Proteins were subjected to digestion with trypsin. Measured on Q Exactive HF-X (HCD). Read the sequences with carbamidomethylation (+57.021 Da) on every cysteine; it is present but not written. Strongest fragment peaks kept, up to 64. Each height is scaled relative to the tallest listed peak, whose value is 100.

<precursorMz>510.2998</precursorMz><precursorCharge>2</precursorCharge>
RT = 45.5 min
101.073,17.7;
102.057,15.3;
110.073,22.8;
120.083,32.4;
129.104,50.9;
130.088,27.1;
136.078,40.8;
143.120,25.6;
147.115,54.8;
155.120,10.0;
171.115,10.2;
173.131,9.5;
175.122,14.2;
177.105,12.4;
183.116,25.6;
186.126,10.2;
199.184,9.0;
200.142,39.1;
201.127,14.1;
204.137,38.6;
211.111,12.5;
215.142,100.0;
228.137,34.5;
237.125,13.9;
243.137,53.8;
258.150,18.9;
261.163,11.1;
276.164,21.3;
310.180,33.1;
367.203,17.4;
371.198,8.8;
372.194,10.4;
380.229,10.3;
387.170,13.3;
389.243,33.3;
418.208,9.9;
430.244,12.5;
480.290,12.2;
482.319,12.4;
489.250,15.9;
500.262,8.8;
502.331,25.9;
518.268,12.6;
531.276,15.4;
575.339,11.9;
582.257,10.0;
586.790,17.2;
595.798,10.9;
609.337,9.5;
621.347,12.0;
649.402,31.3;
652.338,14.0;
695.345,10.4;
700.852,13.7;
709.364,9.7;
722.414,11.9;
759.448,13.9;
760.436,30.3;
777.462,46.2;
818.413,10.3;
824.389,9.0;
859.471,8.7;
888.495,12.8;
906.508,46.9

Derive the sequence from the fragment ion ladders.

From precursor m/z 510.2998 and charge 2+, the neutral mass comes to 1018.585 Da.

y ions read from the C-terminal end; the starting point is water plus a proton (19.018):
y1 147.115: +128.097 = K
y3 389.243: +242.128 = possibly E + L/I, or K + N
y4 502.331: +113.088 = L/I
y5 649.402: +147.071 = F
y6 777.462: +128.060 = Q
y7 906.508: +129.046 = E
Taking the last y ion from MH+ leaves 113.08 = L/I

b series | from N-terminus | start H+ (1.007):
b2 243.137: +242.130 = possibly E + L/I, or K + N
b3 371.198: +128.061 = Q
b4 518.268: +147.070 = F

Together the steps give LEQFL(242.128 Da)K, with each open stretch written as its mass. Leu and Ile weigh the same, so both are written L.

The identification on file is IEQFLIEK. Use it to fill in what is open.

The gap of 242.128 is IE, calculated 242.127.
The whole peptide comes to 1018.570 Da, against 1018.585 measured.

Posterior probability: 99%
Peak assignments: 215.142 is a2, 147.115 is y1, 243.137 is b2, 129.104 is y1-18, 906.508 is y7, 777.462 is y6, 389.243 is y3, 120.083 is F immonium, 649.402 is y5, 760.436 is y6-17, 130.088 is y1-17, 502.331 is y4, 258.150 is y2-18, 101.073 is Q immonium, 102.057 is E immonium, 759.448 is y6-18, 888.495 is y7-18, 518.268 is b4, 261.163 is int. FL, 380.229 is y6-18^2, 371.198 is b3, 500.262 is b4-18
Another precursor seems to contribute: INLESDHLELYGK, 3+, precursor 510.94. Ions: 204.137 is y2, 228.137 is b2, 367.203 is y3, 480.290 is y4, 609.337 is y5, 722.414 is y6